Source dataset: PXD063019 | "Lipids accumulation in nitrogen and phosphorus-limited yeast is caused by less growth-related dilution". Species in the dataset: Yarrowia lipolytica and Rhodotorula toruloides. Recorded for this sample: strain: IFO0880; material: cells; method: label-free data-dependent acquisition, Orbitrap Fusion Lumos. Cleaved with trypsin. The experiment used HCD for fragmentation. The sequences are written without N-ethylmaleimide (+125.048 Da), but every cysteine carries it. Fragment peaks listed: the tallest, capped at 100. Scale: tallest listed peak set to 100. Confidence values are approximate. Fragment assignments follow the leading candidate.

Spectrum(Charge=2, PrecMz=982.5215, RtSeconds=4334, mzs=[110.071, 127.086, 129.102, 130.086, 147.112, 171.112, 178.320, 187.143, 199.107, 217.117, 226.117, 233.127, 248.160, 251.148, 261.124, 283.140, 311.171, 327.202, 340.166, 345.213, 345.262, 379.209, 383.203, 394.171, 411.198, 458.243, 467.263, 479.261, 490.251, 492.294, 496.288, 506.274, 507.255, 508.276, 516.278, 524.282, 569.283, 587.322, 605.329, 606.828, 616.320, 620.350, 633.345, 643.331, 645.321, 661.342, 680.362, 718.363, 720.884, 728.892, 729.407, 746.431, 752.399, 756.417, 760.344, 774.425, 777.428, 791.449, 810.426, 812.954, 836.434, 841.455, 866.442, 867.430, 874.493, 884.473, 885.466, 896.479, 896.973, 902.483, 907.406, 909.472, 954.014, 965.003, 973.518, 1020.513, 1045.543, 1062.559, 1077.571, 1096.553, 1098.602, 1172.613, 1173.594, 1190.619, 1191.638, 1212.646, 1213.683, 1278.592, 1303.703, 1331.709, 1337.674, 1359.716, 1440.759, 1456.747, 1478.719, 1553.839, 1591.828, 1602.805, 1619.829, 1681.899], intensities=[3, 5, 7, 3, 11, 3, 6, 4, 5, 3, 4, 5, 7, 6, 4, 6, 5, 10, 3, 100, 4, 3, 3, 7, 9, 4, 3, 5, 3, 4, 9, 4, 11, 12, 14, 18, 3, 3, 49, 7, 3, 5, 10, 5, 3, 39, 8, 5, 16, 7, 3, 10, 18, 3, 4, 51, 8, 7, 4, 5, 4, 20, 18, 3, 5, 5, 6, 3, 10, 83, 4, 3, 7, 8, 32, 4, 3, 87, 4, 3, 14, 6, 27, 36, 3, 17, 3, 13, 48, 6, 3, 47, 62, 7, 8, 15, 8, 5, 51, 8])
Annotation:
147.112 y1
248.160 y2
345.213 y3
508.276 y4
605.329 y5
752.399 y6
866.442 y7
1062.559 y9
1190.619 y10
1303.703 y11
1440.759 y12
720.884 y12++
1553.839 y13
777.428 y13++
1681.899 y15
841.455 y15++
954.014 y17++
283.140 b3
411.198 b5
524.282 b6
661.342 b7
774.425 b8
902.483 b9
1098.602 b11
1212.646 b12
606.828 b12++
1359.716 b13
680.362 b13++
728.892 b14++
1619.829 b15
810.426 b15++
909.472 b17++
129.102 y1-H2O
130.086 y1-NH3
327.202 y3-H2O
587.322 y5-H2O
1045.543 y9-NH3
1172.613 y10-H2O
1173.594 y10-NH3
896.479 y16-H2O++
896.973 y16-NH3++
394.171 b5-NH3
506.274 b6-H2O
507.255 b6-NH3
643.331 b7-H2O
756.417 b8-H2O
884.473 b9-H2O
885.466 b9-NH3
1602.805 b15-NH3
127.086 a2
383.203 a5
496.288 a6
633.345 a7
746.431 a8
874.493 a9
1591.828 a15
973.518 precursor-H2O++
171.112 internal PT-CO
199.107 internal PT
226.117 internal PQ
233.127 internal PY-CO
251.148 internal LH
261.124 internal PY
311.171 internal PVN
379.209 internal HLQ
458.243 internal PVNF
467.263 internal PQGAL
492.294 internal LHLQ
110.071 imm. H
Assignment: GPQGALHLQPVNFPYPTK
Confidence: almost certain
Alternative assignments: none
Chemical formula: C92H138N24O24
Monoisotopic mass: 1963.0316 Da
Matched intensity: 88%
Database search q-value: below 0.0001
Observed mass: 1963.028 Da